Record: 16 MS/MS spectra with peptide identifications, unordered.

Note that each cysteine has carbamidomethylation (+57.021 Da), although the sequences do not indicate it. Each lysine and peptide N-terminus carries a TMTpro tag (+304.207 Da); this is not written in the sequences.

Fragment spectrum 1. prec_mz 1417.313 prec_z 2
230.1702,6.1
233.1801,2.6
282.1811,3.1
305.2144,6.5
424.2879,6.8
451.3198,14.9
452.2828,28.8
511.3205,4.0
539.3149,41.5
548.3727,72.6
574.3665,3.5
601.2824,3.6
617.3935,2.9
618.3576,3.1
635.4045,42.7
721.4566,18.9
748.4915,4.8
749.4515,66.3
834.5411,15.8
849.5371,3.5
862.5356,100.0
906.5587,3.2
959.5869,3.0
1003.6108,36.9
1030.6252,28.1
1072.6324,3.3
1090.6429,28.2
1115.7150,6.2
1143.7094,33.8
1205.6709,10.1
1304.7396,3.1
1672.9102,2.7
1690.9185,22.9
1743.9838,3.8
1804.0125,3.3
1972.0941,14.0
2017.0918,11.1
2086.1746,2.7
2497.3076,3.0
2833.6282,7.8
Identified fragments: LPA internal = 282.18, tag ion = 305.21, a1 = 424.29, y1 = 451.32, b1 = 452.28, a2 = 511.32, b2 = 539.31, y2 = 548.37, PTSTVD internal = 601.28, y3-H2O = 617.39, b3-H2O = 618.36, y3 = 635.40, a4 = 721.46, y4 = 748.49, b4 = 749.45, a5 = 834.54, y5 = 849.54, b5 = 862.54, y6 = 906.56, b6 = 959.59, y7 = 1003.61, b7 = 1030.63, y8-H2O = 1072.63, y8 = 1090.64, a8 = 1115.72, b8 = 1143.71, y9 = 1205.67, y10 = 1304.74, y14-H2O = 1672.91, y14 = 1690.92, b14 = 1743.98, y15 = 1804.01, y17 = 1972.09, parent = 2833.63
Putative peptide: FSPILPALPTSTVDSPGTISPK [confident]
Elemental formula: C118[13C]14H215N25[15N]4O38
Calculated monoisotopic mass: 2832.6134 Da
Protein: non-specific serine/threonine protein kinase (SPEG, A0A9F5IYB1)
Location: 3058-3079
Observed mass: 2832.611 Da

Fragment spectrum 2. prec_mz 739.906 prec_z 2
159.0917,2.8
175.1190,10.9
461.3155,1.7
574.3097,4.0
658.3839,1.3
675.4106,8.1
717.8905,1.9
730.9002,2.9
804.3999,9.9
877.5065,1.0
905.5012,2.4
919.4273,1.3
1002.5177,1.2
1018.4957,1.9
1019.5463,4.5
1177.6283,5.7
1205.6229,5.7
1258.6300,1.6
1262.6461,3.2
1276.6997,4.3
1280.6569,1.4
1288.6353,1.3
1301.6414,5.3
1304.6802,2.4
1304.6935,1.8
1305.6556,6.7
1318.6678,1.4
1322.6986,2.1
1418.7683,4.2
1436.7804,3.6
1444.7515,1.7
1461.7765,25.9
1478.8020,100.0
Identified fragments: imm. W = 159.09, y1 = 175.12, b1 = 461.32, y4 = 574.31, b3-NH3 = 658.38, b3 = 675.41, parent-H2O++ = 730.90, y6 = 804.40, a5 = 877.51, b5 = 905.50, y7 = 919.43, b6-NH3 = 1002.52, y8 = 1018.50, b6 = 1019.55, a7 = 1177.63, b7 = 1205.62, a8 = 1276.70, b8 = 1304.69, parent = 1478.80
Putative peptide: RVDTENWVR [confident]
Elemental formula: C58[13C]7H104N18[15N]2O19
Calculated monoisotopic mass: 1477.7962 Da
Protein: Titin (TTN, A0A9F5I8Y1)
Location: 18922-18930
Observed mass: 1477.797 Da

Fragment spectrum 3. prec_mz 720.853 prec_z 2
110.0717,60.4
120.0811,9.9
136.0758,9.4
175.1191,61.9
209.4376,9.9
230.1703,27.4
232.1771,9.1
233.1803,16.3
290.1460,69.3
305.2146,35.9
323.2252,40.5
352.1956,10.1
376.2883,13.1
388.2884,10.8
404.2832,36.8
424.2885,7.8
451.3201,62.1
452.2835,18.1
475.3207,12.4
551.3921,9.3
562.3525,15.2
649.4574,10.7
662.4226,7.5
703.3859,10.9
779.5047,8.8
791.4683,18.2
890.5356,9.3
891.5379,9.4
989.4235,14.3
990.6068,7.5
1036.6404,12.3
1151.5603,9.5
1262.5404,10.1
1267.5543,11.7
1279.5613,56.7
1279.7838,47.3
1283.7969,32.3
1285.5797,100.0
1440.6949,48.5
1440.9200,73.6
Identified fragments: imm. H = 110.07, imm. F = 120.08, y1 = 175.12, y2 = 290.15, tag ion = 305.21, a1 = 424.29, b1 = 452.28, b3 = 703.39, y7 = 989.42, b6 = 1151.56, parent = 1440.69
Putative peptide: FHNWFDDR [confident]
Elemental formula: C61[13C]7H90N16[15N]2O17
Calculated monoisotopic mass: 1439.6907 Da
Protein: Dolichyl-diphosphooligosaccharide--protein glycosyltransferase subunit STT3A (STT3A, A0A9F5IZN2)
Location: 68-75
Observed mass: 1439.691 Da

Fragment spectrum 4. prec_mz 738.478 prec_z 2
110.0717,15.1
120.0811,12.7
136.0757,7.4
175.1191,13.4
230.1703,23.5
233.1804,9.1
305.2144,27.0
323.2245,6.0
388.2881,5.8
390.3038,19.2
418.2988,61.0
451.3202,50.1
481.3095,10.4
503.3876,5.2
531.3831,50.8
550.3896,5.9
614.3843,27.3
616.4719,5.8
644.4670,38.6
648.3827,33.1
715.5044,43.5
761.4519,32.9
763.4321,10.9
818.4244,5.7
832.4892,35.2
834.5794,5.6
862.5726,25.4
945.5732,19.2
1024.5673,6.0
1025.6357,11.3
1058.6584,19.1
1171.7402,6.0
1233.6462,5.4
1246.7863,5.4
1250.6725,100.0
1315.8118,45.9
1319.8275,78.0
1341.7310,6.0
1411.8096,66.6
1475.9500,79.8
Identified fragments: imm. F = 120.08, imm. Y = 136.08, tag ion = 305.21, a1 = 390.30, b1 = 418.30, y1 = 451.32, a2 = 503.39, b2 = 531.38, y2 = 614.38, a3 = 616.47, b3 = 644.47, b4 = 715.50, y3 = 761.45, y4 = 832.49, a5 = 834.58, b5 = 862.57, y5 = 945.57, b6 = 1025.64, y6 = 1058.66, parent = 1475.95
Putative peptide: LLLAFYK [confident]
Elemental formula: C61[13C]14H120N10[15N]4O15
Calculated monoisotopic mass: 1474.9409 Da
Protein: Fucose-1-phosphate guanylyltransferase (FPGT, A0A9F2MZ86)
Location: 280-286
Observed mass: 1474.941 Da

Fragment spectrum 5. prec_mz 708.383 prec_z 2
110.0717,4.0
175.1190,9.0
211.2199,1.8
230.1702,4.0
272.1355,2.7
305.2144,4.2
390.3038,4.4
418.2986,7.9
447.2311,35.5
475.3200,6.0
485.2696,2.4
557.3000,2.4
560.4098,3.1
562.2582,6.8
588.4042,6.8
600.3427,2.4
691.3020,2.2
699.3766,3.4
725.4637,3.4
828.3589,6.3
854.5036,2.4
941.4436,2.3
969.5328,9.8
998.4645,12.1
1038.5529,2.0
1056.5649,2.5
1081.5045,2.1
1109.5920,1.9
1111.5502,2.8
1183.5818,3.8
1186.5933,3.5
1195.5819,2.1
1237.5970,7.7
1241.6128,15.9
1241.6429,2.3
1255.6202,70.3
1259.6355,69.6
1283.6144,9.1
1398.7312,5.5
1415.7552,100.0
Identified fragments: imm. H = 110.07, y1 = 175.12, y2-NH3 = 272.14, tag ion = 305.21, a1 = 390.30, b1 = 418.30, y4 = 447.23, b2 = 475.32, b6++ = 485.27, a3 = 560.41, y5 = 562.26, b3 = 588.40, y6 = 691.30, parent-H2O++ = 699.38, b4 = 725.46, y7 = 828.36, b5 = 854.50, y8 = 941.44, b6 = 969.53, y9 = 998.46, b7-H2O = 1038.55, b7 = 1056.56, b8-H2O = 1109.59, b9 = 1241.64, parent = 1415.76
Putative peptide: LGIHEDSANR [confident]
Elemental formula: C53[13C]7H99N17[15N]2O20
Calculated monoisotopic mass: 1414.7489 Da
Protein: Heat shock protein HSP 90-beta (HSP90AB1, A0A9F2QX30)
Location: 444-453
Observed mass: 1414.751 Da

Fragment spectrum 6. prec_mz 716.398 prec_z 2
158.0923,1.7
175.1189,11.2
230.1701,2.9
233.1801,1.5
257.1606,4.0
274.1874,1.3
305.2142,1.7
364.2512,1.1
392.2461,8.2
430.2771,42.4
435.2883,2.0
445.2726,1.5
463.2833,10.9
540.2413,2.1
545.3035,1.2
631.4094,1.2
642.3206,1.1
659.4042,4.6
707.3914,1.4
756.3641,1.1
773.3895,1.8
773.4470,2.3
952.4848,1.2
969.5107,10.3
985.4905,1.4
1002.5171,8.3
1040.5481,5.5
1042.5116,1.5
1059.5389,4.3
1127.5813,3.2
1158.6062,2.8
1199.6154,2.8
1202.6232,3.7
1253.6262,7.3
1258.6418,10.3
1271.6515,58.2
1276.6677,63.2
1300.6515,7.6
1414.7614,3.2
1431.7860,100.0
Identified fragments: y1-NH3 = 158.09, y1 = 175.12, y2-NH3 = 257.16, y2 = 274.19, tag ion = 305.21, a1 = 364.25, b1 = 392.25, y4 = 430.28, a2 = 435.29, b2-H2O = 445.27, b2 = 463.28, PVNND internal = 540.24, y5 = 545.30, a4 = 631.41, y6-NH3 = 642.32, b4 = 659.40, parent-H2O++ = 707.39, y7-NH3 = 756.36, y7 = 773.39, b5 = 773.45, y9-NH3 = 952.48, y9 = 969.51, b7-NH3 = 985.49, b7 = 1002.52, y10 = 1040.55, b8-NH3 = 1042.51, b8 = 1059.54, b9 = 1158.61, parent = 1431.79
Putative peptide: SAPVNNDGVVR [confident]
Elemental formula: C54[13C]7H103N17[15N]2O20
Calculated monoisotopic mass: 1430.7802 Da
Protein: G-rich sequence factor 1 (GRSF1, A0A9F2RAJ3)
Location: 122-132
Observed mass: 1430.781 Da

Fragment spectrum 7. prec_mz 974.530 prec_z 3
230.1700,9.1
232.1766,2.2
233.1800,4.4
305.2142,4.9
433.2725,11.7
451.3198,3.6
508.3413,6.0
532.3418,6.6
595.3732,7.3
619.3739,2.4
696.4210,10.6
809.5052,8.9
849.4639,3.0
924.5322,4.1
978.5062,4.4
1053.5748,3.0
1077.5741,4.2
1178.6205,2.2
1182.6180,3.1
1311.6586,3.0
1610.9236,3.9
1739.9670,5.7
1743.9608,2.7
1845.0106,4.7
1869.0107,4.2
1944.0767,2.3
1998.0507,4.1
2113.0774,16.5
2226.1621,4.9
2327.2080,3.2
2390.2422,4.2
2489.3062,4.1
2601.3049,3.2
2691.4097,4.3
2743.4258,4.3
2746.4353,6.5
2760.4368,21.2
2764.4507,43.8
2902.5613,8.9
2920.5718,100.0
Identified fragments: tag ion = 305.21, b1 = 433.27, y1 = 451.32, y2 = 508.34, b2 = 532.34, y3 = 595.37, b3 = 619.37, y4 = 696.42, y5 = 809.51, b5 = 849.46, y6 = 924.53, b6 = 978.51, y7 = 1053.57, b7 = 1077.57, b8 = 1178.62, y8 = 1182.62, y9 = 1311.66, b9 = 1610.92, b10 = 1739.97, y10 = 1743.96, y11 = 1845.01, b11 = 1869.01, y12 = 1944.08, b12 = 1998.05, b13 = 2113.08, b14 = 2226.16, b15 = 2327.21, y16 = 2390.24, y17 = 2489.31
Putative peptide: QVSTEEVTKEEEDITSGK [confident]
Elemental formula: C106[13C]21H212N24[15N]6O46
Calculated monoisotopic mass: 2920.5699 Da
Protein: Xin actin-binding repeat-containing protein 1-like (LOC103065898, A0A9F5MTW9)
Location: 498-515
Observed mass: 2920.568 Da

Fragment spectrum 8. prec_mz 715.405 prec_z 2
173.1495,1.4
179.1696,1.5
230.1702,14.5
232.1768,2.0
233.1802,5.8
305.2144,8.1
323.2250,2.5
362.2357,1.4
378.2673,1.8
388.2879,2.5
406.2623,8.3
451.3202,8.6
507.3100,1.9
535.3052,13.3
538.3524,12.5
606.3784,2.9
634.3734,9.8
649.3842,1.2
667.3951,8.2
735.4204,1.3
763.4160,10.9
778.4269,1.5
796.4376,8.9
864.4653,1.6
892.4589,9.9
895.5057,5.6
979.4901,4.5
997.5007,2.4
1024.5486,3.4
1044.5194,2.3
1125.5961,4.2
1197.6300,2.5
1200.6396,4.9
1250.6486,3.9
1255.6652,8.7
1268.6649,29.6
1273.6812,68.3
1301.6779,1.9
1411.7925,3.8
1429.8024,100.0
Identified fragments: tag ion = 305.21, a1 = 378.27, b1 = 406.26, y1 = 451.32, a2 = 507.31, b2 = 535.31, y2 = 538.35, a3 = 606.38, b3 = 634.37, y3-H2O = 649.38, y3 = 667.40, a4 = 735.42, b4 = 763.42, y4-H2O = 778.43, y4 = 796.44, a5 = 864.47, b5 = 892.46, y5 = 895.51, b6 = 979.49, y6 = 1024.55, parent = 1429.80
Putative peptide: TEVEESK [confident]
Elemental formula: C49[13C]14H106N10[15N]4O22
Calculated monoisotopic mass: 1428.7957 Da
Protein: Homer protein homolog 2 (HOMER2, A0A9F5J372)
Location: 246-252
Observed mass: 1428.795 Da

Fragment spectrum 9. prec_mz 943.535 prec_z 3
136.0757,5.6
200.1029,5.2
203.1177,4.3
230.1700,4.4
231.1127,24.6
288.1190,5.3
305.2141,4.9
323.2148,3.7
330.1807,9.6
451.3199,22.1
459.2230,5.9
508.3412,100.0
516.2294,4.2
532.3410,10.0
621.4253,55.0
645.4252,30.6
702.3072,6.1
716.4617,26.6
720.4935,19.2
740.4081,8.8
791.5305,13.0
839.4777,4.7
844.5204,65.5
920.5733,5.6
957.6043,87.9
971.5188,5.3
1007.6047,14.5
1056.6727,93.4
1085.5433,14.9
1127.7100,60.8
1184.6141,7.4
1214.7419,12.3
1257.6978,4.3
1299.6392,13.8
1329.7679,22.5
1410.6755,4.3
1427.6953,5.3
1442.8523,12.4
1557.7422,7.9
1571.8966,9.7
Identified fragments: imm. Y = 136.08, AQ internal = 200.10, SEA internal = 288.12, tag ion = 305.21, y1 = 451.32, y2 = 508.34, b2 = 532.34, y3 = 621.43, b3 = 645.43, b4 = 716.46, y4 = 720.49, y5 = 791.53, b5 = 844.52, y6 = 920.57, b6 = 957.60, y7 = 1007.60, b7 = 1056.67, b8 = 1127.71, b9 = 1214.74, y9 = 1257.70, b10 = 1329.77, b11 = 1442.85, b12 = 1571.90
Putative peptide: NLIAQIVASDLESYSEAVLGK [confident]
Elemental formula: C114[13C]14H212N26[15N]4O40
Calculated monoisotopic mass: 2827.5828 Da
Protein: Ubiquitin thioesterase OTU (YOD1, A0A9F2QZK2)
Location: 140-160
Observed mass: 2827.583 Da

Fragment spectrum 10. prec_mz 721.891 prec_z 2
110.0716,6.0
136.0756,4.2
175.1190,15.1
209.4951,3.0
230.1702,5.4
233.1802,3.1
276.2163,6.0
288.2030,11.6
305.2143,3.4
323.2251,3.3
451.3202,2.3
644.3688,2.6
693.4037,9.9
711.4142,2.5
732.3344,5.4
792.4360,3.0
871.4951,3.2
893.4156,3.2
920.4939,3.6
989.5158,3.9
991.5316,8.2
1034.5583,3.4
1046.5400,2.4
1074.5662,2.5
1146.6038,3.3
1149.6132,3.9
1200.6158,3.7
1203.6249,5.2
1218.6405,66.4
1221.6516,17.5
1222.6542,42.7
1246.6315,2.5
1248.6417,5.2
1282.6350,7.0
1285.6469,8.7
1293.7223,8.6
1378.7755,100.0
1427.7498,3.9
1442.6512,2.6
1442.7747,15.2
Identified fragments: imm. Y = 136.08, y1 = 175.12, tag ion = 305.21, b4-CH4SO = 644.37, y7 = 792.44, b6-CH4SO = 871.50, y8 = 920.49, y9 = 991.53, b7-CH4SO = 1034.56, parent = 1442.77
Putative peptide: M(ox)AQGINYAVR [probable]
Elemental formula: C56[13C]7H104N16[15N]2O18S
Calculated monoisotopic mass: 1441.7672 Da
Protein: Nondiscriminating glutamyl-tRNA synthetase EARS2, mitochondrial (EARS2, A0A9F5N0L1)
Location: 134-143
Observed mass: 1441.767 Da

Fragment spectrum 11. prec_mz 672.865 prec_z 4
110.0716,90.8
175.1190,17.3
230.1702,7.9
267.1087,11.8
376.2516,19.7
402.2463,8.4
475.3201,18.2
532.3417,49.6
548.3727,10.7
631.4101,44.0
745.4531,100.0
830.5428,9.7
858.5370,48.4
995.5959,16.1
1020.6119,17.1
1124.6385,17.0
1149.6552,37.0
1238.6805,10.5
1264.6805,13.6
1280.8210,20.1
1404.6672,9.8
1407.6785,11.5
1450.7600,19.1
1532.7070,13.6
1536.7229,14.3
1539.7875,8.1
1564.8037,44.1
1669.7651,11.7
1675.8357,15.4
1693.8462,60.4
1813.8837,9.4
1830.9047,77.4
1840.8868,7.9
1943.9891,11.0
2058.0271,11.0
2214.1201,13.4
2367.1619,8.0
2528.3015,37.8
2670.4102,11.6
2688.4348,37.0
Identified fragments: imm. H = 110.07, y1 = 175.12, HE internal = 267.11, b1 = 376.25, y3 = 402.25, b2 = 475.32, b3 = 532.34, b4 = 631.41, b5 = 745.45, a6 = 830.54, b6 = 858.54, b7 = 995.60, y6 = 1020.61, b8 = 1124.64, y7 = 1149.66, b9 = 1238.68, y8 = 1264.68, y9 = 1450.76, b11 = 1539.79, y10 = 1564.80, y11-H2O = 1675.84, y11 = 1693.85, y12-NH3 = 1813.88, y12 = 1830.90, y13 = 1943.99, y14 = 2058.03, y16 = 2214.12, parent = 2688.43
Putative peptide: AVGVNIHENWDEGKENIR [confident]
Elemental formula: C105[13C]14H188N30[15N]4O36
Calculated monoisotopic mass: 2687.4277 Da
Protein: Cytosol aminopeptidase (LOC103050601, A0A9F2RC80)
Location: 84-101
Observed mass: 2687.431 Da

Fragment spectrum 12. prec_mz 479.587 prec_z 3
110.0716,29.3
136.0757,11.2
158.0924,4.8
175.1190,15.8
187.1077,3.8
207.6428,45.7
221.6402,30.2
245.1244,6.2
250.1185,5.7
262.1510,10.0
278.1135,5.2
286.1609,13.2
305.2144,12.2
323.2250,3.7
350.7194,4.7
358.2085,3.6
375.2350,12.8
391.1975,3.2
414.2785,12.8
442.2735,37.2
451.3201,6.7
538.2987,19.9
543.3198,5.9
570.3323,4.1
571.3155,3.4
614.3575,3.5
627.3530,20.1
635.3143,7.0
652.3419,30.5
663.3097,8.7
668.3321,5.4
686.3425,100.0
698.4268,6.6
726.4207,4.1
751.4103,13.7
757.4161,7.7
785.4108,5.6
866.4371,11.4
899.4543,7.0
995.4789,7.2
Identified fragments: imm. H = 110.07, imm. Y = 136.08, y1-NH3 = 158.09, y1 = 175.12, b1++ = 221.64, y2-NH3 = 245.12, NY-CO internal = 250.12, y2 = 262.15, NY internal = 278.11, b2++ = 286.16, tag ion = 305.21, y3-NH3 = 358.21, y3 = 375.24, NYL internal = 391.20, a1 = 414.28, b1 = 442.27, y4 = 538.30, a2 = 543.32, b2 = 571.32, y5-NH3 = 635.31, y5 = 652.34, b3-H2O = 668.33, b3 = 686.34, y6 = 751.41, a4 = 757.42, b4 = 785.41, y7 = 866.44, b5 = 899.45, y8 = 995.48
Putative peptide: HEDVNYLSR [confident]
Elemental formula: C56[13C]7H98N16[15N]2O20
Calculated monoisotopic mass: 1435.7380 Da
Protein: Peroxisomal acyl-coenzyme A oxidase 1-like isoform X1 (LOC103048183, A0A9F2R626)
Location: 51-59
Observed mass: 1435.739 Da

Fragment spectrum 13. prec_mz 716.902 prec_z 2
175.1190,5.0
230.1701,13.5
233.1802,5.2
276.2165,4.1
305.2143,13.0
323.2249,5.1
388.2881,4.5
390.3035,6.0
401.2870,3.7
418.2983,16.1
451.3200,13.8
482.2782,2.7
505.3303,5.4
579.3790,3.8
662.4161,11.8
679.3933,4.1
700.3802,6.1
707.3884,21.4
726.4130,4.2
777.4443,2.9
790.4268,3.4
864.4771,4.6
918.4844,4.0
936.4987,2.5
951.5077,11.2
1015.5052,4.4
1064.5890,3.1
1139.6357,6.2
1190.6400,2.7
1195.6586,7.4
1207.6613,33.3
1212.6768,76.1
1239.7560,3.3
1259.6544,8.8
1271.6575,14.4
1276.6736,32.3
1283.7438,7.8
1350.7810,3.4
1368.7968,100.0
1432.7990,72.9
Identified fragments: tag ion = 305.21, a1 = 390.30, b1 = 418.30, y1 = 451.32, b2 = 505.33, y2 = 579.38, y3-CH4SO = 662.42, a4 = 679.39, b4 = 707.39, y3 = 726.41, y4-CH4SO = 777.44, b5-CH4SO = 790.43, y5-CH4SO = 864.48, b6-CH4SO = 918.48, y6-CH4SO = 951.51, y6 = 1015.51, parent = 1432.80
Putative peptide: LSSDM(ox)QK [probable]
Elemental formula: C48[13C]14H107N11[15N]4O20S
Calculated monoisotopic mass: 1431.7889 Da
Observed mass: 1431.789 Da

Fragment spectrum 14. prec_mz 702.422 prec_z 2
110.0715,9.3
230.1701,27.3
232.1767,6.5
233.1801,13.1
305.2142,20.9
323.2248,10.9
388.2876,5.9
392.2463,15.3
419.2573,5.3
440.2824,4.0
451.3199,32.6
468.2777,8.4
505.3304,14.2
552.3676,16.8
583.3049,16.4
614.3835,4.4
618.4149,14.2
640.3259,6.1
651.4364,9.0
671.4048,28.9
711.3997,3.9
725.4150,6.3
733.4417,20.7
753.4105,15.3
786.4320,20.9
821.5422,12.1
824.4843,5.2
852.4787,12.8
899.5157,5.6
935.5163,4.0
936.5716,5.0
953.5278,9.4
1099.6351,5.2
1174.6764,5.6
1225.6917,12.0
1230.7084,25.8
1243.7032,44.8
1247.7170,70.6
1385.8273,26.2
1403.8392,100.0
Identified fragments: tag ion = 305.21, a1 = 440.28, y1 = 451.32, b1 = 468.28, y2 = 552.37, b2 = 583.30, b3 = 640.33, y3 = 651.44, a4 = 725.42, b4 = 753.41, y5 = 821.54, a5 = 824.48, b5 = 852.48, b6-H2O = 935.52, y6 = 936.57, b6 = 953.53, parent = 1403.84
Putative peptide: YDGLVTK [confident]
Elemental formula: C52[13C]14H108N10[15N]4O18
Calculated monoisotopic mass: 1402.8317 Da
Protein: histidine--tRNA ligase (LOC103055611, A0A9F2QYF9)
Location: 365-371
Observed mass: 1402.829 Da

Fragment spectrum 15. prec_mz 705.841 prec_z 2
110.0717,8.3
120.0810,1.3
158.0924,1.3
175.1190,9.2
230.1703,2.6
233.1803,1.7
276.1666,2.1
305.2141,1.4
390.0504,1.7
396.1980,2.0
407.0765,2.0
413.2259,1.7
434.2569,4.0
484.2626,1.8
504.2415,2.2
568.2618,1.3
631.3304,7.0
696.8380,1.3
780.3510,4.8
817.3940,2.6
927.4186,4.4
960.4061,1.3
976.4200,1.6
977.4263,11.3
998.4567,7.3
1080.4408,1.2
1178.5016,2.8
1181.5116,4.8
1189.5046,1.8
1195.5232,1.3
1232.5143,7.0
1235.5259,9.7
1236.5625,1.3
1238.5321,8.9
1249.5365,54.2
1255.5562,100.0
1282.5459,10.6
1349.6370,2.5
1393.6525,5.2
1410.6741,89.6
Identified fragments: imm. H = 110.07, imm. F = 120.08, y1-NH3 = 158.09, y1 = 175.12, y2 = 276.17, tag ion = 305.21, y3-NH3 = 396.20, y3 = 413.23, b1 = 434.26, y4 = 484.26, b7++ = 568.26, y5 = 631.33, parent-H2O++ = 696.84, b4 = 780.35, y7 = 817.39, b5 = 927.42, y8-NH3 = 960.41, y8 = 977.43, b6 = 998.46, b8 = 1236.56, parent = 1410.67
Putative peptide: ECGEFAHTR [confident]
Elemental formula: C53[13C]7H92N16[15N]2O19S
Calculated monoisotopic mass: 1409.6682 Da
Protein: Small ribosomal subunit protein uS2m (MRPS2, A0A9F2QZU0)
Location: 60-68
Observed mass: 1409.667 Da

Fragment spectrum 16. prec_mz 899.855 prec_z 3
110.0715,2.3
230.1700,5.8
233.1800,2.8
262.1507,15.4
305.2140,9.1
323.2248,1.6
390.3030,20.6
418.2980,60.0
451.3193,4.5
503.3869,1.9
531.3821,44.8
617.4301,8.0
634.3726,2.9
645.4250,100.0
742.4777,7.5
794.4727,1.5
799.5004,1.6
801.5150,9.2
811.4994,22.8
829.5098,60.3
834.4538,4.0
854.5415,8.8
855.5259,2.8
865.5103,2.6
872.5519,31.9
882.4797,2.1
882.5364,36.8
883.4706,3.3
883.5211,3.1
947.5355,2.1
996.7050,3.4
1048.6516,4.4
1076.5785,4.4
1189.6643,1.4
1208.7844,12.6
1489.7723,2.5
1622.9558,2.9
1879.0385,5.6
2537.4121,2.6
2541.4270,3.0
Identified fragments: tag ion = 305.21, y1 = 451.32, b3 = 634.37, b5 = 834.45, b6 = 947.54, y3 = 996.71, b7 = 1076.58, b8 = 1189.66, y5 = 1208.78, b11 = 1489.77
Putative peptide: TLDAELEIANDPDKIK [probable]
Elemental formula: C101[13C]21H204N22[15N]6O38
Calculated monoisotopic mass: 2696.5418 Da
Protein: Dystonin (DST, A0A9F5N2J8)
Location: 4820-4835
Observed mass: 2696.543 Da

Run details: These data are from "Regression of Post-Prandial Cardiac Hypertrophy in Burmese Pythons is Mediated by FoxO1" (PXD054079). Sample origin: Python bivittatus. Digestion was done with trypsin. The instrument used was Q Exactive HF-X. The peak lists were processed by MaxQuant, which moves fragments of known charge to their 1+ m/z.